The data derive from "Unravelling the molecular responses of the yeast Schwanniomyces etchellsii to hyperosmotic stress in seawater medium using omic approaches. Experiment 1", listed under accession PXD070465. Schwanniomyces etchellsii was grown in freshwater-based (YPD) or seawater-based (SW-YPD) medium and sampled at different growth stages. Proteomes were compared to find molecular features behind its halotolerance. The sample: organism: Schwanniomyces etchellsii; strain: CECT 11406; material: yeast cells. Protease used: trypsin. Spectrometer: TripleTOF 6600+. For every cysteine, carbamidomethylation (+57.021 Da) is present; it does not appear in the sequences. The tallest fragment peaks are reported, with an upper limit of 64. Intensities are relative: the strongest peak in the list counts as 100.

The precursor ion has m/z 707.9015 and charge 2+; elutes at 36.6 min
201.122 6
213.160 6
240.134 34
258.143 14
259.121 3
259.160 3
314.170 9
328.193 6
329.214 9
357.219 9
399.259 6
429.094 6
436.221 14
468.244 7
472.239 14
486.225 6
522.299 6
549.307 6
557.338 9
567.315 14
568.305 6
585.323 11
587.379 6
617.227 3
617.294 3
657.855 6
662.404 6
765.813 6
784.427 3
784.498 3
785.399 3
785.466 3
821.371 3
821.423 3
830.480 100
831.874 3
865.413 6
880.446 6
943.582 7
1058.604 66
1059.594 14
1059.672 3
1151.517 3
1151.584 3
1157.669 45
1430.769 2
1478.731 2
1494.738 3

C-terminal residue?
Lysine, written K.

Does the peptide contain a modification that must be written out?
No reportable modification.

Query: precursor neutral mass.
Take the m/z, subtract 1.00728, multiply what remains by 2, and you get 1413.788 Da.

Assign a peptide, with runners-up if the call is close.
GTVVDIPALISAMK (99%)

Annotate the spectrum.
201.122 (internal-TV); 240.134 (b3-H2O); 258.143 (b3); 314.170 (internal-VVD); 357.219 (b4); 436.221 (y4); 472.239 (b5); 549.307 (y5); 567.315 (b6-H2O); 585.323 (b6); 662.404 (y6); 830.480 (y8); 943.582 (y9); 1058.604 (y10); 1157.669 (y11)